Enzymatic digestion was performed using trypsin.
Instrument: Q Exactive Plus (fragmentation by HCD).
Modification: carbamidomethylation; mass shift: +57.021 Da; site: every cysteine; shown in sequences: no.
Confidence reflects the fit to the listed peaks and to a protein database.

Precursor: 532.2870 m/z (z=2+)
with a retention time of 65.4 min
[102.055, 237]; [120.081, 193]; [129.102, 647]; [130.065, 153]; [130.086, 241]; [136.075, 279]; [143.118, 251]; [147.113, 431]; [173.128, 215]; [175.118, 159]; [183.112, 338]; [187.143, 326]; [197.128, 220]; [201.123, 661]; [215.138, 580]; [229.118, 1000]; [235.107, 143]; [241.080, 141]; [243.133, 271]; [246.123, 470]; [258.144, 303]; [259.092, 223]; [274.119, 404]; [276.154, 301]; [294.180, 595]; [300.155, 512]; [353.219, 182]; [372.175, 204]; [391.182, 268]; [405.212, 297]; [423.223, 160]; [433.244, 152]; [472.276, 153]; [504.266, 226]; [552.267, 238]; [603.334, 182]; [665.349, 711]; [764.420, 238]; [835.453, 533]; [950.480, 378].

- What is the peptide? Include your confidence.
  LDAVLEEFK
Probability correct: 0.99

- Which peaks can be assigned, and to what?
  229.118 -> b2; 665.349 -> y5; 201.123 -> a2; 129.102 -> y1-H2O; 294.180 -> y2; 215.138 -> int LE-CO; 835.453 -> y7; 300.155 -> b3; 147.113 -> y1; 950.480 -> y8; 405.212 -> y3-H2O; 243.133 -> int LE; 130.086 -> y1-NH3; 764.420 -> y6; 552.267 -> y4; 102.055 -> E immonium; 259.092 -> int EE; 372.175 -> int LEE; 120.081 -> F immonium; 423.223 -> y3; 241.080 -> int EE-H2O